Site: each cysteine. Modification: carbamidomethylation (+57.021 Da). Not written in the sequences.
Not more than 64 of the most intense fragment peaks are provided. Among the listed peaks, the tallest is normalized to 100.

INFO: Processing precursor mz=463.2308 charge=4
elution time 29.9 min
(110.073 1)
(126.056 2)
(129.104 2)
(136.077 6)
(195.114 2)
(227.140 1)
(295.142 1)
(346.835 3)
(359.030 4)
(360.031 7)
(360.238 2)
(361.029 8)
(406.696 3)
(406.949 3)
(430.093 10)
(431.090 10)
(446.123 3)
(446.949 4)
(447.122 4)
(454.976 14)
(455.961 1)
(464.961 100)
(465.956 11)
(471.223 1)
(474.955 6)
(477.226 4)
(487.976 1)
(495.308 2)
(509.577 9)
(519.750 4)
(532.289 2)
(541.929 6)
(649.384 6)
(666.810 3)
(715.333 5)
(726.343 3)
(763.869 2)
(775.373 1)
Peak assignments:
y3	360.238
y5	532.289
y8	775.373
y13^2	666.810
y14^2	715.333
y14^3	477.226
y15^2	763.869
y15^3	509.577
y16^3	541.929
y16^4	406.696
b2	227.140
y1-H2O	129.104
immonium H	110.073
y16^4 iso1	406.949
Ranking:
1. (ac)-ALPPPPHGHEGADGDGRK 0.90
Calculated monoisotopic mass: 1848.8867 Da
Matched intensity: 18%
Bond coverage: 7 of 17
Neutral mass: 1848.894 Da

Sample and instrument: Sample source (organism): Homo sapiens. Fragmented by HCD.